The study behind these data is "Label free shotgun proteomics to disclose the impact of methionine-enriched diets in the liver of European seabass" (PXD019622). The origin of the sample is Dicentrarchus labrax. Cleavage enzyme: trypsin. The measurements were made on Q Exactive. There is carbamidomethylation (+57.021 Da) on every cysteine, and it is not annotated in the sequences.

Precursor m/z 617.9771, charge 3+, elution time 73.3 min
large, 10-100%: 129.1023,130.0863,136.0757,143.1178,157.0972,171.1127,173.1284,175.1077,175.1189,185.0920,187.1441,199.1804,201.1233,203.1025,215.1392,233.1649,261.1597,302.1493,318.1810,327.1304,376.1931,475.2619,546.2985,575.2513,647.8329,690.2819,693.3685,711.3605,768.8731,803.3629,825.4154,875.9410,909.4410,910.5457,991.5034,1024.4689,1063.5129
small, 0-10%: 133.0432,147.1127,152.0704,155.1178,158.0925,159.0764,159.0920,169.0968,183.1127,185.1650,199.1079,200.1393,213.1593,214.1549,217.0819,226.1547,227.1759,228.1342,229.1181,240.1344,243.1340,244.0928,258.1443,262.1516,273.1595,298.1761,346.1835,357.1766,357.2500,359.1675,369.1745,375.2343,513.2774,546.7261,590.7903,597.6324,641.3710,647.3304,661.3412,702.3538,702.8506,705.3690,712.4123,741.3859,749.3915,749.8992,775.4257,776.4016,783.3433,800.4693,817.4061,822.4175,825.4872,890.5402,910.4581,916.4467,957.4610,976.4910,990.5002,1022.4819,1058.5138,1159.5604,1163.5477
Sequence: TTLDQIRDSEFAVNSR 99%
Elemental formula: C77H126N24O29
Calculated monoisotopic mass: 1850.9123 Da
Precursor mass error: -1.5 ppm
Explained intensity: 54%
Protein's organism: Dicentrarchus labrax
Observed mass: 1850.909 Da
Matched peaks: 175.12 -> y1 +R, 262.15 -> y2 +S, 376.19 -> y3 +N, 475.26 -> y4 +V, 546.30 -> y5 +A, 693.37 -> y6 +F, 822.42 -> y7 +E, 909.44 -> y8 +S, 1024.47 -> y9 +D, 590.79 -> y10^2 +R, 647.33 -> y11^2 +I, 711.36 -> y12^2 +Q, 768.87 -> y13^2 +D, 825.42 -> y14^2 +L, 875.94 -> y15^2 +T, 203.10 -> b2 +TT, 1159.56 -> b10, 158.09 -> y1-NH3, 359.17 -> y3-NH3, 1163.55 -> y10-NH3, 702.35 -> y12-H2O^2, 702.85 -> y12-NH3^2, 185.09 -> b2-H2O, 298.18 -> b3-H2O, 175.11 -> a2, 143.12 -> int AV-CO, 171.11 -> int AV, 187.14 -> int TL-CO, 201.12 -> int LD-CO, 215.14 -> int TL, 217.08 -> int SE, 229.12 -> int LD, 244.09 -> int DQ, 318.18 -> int FAV, 357.18 -> int LDQ, 513.28 -> int DQIR, 647.83 -> y11^2 M+1